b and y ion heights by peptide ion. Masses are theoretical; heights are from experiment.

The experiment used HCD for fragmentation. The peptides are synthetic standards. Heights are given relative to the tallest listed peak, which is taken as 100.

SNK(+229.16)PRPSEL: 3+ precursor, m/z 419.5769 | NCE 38
132.102 | 82 [y1]
202.082 | 56 [b2]
280.174 | 11 [b3++]
406.751 | 36 [b5++]
445.229 | 13 [y4]
455.277 | 10 [b6++]
498.793 | 29 [b7++]
528.324 | 33 [y7++]
559.340 | 39 [b3]
563.314 | 53 [b8++]
601.330 | 7 [y5]
698.383 | 100 [y6]

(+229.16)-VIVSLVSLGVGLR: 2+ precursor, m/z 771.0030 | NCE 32
175.119 | 27 [y1]
329.239 | 96 [b1]
345.224 | 5 [y3]
442.323 | 63 [b2]
444.293 | 2 [y4]
501.314 | 8 [y5]
541.391 | 41 [b3]
614.398 | 7 [y6]
628.423 | 22 [b4]
701.430 | 18 [y7]
741.507 | 22 [b5]
800.499 | 21 [y8]
840.576 | 30 [b6]
913.583 | 13 [y9]
927.608 | 14 [b7]
1000.615 | 60 [y10]
1040.692 | 5 [b8]
1097.713 | 13 [b9]
1099.683 | 66 [y11]
1196.782 | 10 [b10]
1212.767 | 100 [y12]
1253.803 | 8 [b11]
1366.887 | 5 [b12]

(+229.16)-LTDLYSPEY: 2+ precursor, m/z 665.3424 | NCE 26
182.081 | 5 [y1]
311.124 | 3 [y2]
408.177 | 47 [y3]
495.209 | 9 [y4]
559.329 | 8 [b3]
672.413 | 21 [b4]
835.476 | 41 [b5]
922.508 | 100 [b6]
1148.604 | 12 [b8]

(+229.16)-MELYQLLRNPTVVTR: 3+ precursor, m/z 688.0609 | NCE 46
175.119 | 100 [y1]
276.167 | 17 [y2]
336.706 | 1 [y6++]
361.211 | 24 [b1]
375.235 | 13 [y3]
471.778 | 1 [y8++]
474.303 | 8 [y4]
490.253 | 64 [b2]
575.351 | 16 [y5]
603.337 | 65 [b3]
638.868 | 8 [b8++]
672.404 | 23 [y6]
695.889 | 12 [b9++]
730.423 | 2 [y12++]
744.416 | 2 [b10++]
766.401 | 28 [b4]
786.447 | 14 [y7]
786.965 | 3 [y13++]
794.940 | 7 [b11++]
844.474 | 1 [b12++]
894.459 | 21 [b5]
1007.543 | 6 [b6]
1120.627 | 2 [b7]

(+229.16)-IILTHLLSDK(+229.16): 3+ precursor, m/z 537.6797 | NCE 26
376.276 | 11 [y1]
402.755 | 2 [y5++]
404.268 | 100 [b5++]
460.810 | 100 [b6++]
471.285 | 7 [y6++]
491.303 | 17 [y2]
517.352 | 46 [b7++]
560.868 | 12 [b8++]
569.422 | 3 [b3]
578.335 | 74 [y3]
618.382 | 7 [b9++]
670.470 | 22 [b4]
691.419 | 75 [y4]
804.503 | 21 [y5]
807.529 | 10 [b5]

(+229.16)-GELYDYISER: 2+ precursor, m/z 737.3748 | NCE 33
175.119 | 80 [y1]
287.192 | 10 [b1]
304.162 | 7 [y2]
391.194 | 10 [y3]
416.234 | 37 [b2]
504.278 | 3 [y4]
529.318 | 23 [b3]
667.341 | 100 [y5]
692.382 | 10 [b4]
782.368 | 7 [y6]
807.409 | 100 [b5]
945.431 | 7 [y7]
970.472 | 27 [b6]
1058.515 | 7 [y8]
1083.556 | 13 [b7]
1170.588 | 3 [b8]
1299.631 | 10 [b9]

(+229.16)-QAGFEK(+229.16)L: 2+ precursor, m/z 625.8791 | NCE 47
132.102 | 4 [y1]
358.229 | 100 [b1]
429.266 | 38 [b2]
486.287 | 44 [b3]
489.360 | 39 [y2]
618.402 | 16 [y3]
633.356 | 23 [b4]
762.398 | 24 [b5]
765.471 | 6 [y4]
822.492 | 12 [y5]
893.529 | 18 [y6]